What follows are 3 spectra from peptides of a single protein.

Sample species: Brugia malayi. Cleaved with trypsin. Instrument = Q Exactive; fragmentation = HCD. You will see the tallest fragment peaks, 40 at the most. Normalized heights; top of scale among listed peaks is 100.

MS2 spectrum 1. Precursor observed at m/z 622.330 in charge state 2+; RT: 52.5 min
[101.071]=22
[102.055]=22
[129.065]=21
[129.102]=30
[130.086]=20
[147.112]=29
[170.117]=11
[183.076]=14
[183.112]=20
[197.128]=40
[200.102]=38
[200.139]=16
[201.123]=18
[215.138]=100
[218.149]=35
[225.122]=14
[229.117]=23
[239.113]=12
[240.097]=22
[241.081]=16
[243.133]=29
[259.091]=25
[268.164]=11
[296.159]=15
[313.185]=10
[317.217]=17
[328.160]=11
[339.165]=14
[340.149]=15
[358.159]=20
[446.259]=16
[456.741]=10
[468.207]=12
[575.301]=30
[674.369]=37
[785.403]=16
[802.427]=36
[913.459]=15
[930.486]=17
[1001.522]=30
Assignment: ELAQQVEEVAK
Confidence: 0.99
Peak assignments: 101.071 -> imm Q, 102.055 -> a1, 129.102 -> y1-H2O, 130.086 -> y1-NH3, 147.112 -> y1, 200.102 -> int. AQ, 200.139 -> y2-H2O, 201.123 -> y2-NH3, 215.138 -> a2, 218.149 -> y2, 225.122 -> b2-H2O, 229.117 -> int. VE, 241.081 -> int. EE-H2O, 243.133 -> b2, 259.091 -> int. EE, 296.159 -> b3-H2O, 313.185 -> int. LAQ, 317.217 -> y3, 328.160 -> int. AQQ, 340.149 -> int. VEE-H2O, 358.159 -> int. VEE, 446.259 -> y4, 456.741 -> y8-H2O^2, 575.301 -> y5, 674.369 -> y6, 785.403 -> y7-NH3, 802.427 -> y7, 913.459 -> y8-NH3, 930.486 -> y8, 1001.522 -> y9

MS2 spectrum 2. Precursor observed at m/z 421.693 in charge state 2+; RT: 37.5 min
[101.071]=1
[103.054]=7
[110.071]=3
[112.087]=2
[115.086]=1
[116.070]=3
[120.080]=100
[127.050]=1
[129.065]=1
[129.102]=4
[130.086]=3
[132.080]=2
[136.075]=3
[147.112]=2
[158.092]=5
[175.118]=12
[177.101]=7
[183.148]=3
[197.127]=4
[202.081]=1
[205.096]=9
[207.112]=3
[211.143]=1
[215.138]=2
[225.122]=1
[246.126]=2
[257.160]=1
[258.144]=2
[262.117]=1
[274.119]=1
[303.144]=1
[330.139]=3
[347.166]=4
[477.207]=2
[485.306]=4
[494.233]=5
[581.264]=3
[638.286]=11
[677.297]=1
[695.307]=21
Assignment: FGGSFGDR
Confidence: 0.99
Peak assignments: 112.087 -> imm R-NH3, 120.080 -> imm F, 158.092 -> y1-NH3, 175.118 -> y1, 177.101 -> a2, 202.081 -> int. GGS, 205.096 -> b2, 262.117 -> b3, 330.139 -> y3-NH3, 347.166 -> y3, 477.207 -> y4-NH3, 494.233 -> y4, 581.264 -> y5, 638.286 -> y6, 677.297 -> y7-H2O, 695.307 -> y7

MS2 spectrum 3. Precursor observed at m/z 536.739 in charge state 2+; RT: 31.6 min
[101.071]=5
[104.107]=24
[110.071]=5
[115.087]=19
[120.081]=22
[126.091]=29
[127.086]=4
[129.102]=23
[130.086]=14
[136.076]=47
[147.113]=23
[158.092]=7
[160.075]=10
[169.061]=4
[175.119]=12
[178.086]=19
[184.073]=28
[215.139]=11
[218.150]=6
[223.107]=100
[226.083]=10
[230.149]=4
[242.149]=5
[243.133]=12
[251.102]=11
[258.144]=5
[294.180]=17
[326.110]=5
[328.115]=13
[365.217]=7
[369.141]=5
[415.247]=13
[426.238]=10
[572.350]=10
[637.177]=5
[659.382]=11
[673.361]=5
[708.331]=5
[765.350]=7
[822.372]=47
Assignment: SYGGGGNDFAK
Confidence: 0.99
Peak assignments: 120.081 -> imm F, 129.102 -> y1-H2O, 130.086 -> y1-NH3, 136.076 -> imm Y, 147.113 -> y1, 218.150 -> y2, 223.107 -> a2, 251.102 -> b2, 365.217 -> y3, 708.331 -> y7, 765.350 -> y8, 822.372 -> y9

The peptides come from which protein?
RNA helicase (bma-ddx-17.2, A0A0K0IYN0).

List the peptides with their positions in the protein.
FGGSFGDR (54-61), ELAQQVEEVAK (212-222), SYGGGGNDFAK (547-557).

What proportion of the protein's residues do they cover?
covered=30; length=573 residues; coverage=5%